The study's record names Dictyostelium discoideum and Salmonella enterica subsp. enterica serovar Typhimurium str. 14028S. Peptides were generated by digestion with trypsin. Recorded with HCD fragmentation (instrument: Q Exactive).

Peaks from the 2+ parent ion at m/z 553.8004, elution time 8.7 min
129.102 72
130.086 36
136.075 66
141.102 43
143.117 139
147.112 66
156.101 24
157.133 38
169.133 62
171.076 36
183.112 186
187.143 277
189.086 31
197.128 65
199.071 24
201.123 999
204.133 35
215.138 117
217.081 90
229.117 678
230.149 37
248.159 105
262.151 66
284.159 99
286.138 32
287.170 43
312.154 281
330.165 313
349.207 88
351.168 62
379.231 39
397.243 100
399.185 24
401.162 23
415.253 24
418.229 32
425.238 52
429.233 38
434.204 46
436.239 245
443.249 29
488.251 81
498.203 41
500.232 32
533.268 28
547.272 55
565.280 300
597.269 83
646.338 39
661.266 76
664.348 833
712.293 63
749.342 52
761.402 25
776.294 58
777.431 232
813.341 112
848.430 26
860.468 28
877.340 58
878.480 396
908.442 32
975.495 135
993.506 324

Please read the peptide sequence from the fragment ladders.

The precursor is at m/z 553.8004, its charge is 2+, and its neutral mass is 1105.586 Da.

y series (read from the C-terminus; start 19.018, water plus a proton):
y1 147.112: +128.094 = K
y2 248.159: +101.047 = T
y3 349.207: +101.048 = T
y4 436.239: +87.032 = S
y5 565.280: +129.041 = E
y6 664.348: +99.068 = V
y7 777.431: +113.083 = L/I
y8 878.480: +101.049 = T
y9 993.506: +115.026 = D
Spacing between the final y ion and MH+: 113.09 = L/I

b ladder, read from the N-terminal end, beginning with a proton (1.007):
b2 229.117: +228.110 = possibly D + L/I, or E + V, or M + P (order not shown)
b3 330.165: +101.048 = T
b4 443.249: +113.084 = L/I

We match the spectrum to IDTIVESTTK, calculated mass 1105.587 Da. The masses do not tell L from I, so that choice is not read from the ladders.

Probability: 0.99
Identified fragments: 201.123 -> a2+, 664.348 -> y6+, 229.117 -> b2+, 878.480 -> y8+, 993.506 -> y9+, 330.165 -> b3+, 565.280 -> y5+, 312.154 -> b3-H2O+, 187.143 -> internal-TI-CO, 436.239 -> y4+, 777.431 -> y7+, 975.495 -> y9-H2O+, 215.138 -> internal-TI, 248.159 -> y2+, 217.081 -> internal-DT, 349.207 -> y3+, 488.251 -> y9-H2O++, 129.102 -> y1-H2O+, 147.112 -> y1+, 197.128 -> internal-TI-H2O, 547.272 -> y5-H2O+, 425.238 -> b4-H2O+, 646.338 -> y6-H2O+, 429.233 -> internal-DTIV, 230.149 -> y2-H2O+, 130.086 -> y1-NH3+, 171.076 -> internal-ST-H2O, 418.229 -> y4-H2O+, 189.086 -> internal-ST, 443.249 -> b4+, 860.468 -> y8-H2O+, 199.071 -> internal-DT-H2O, 415.253 -> a4+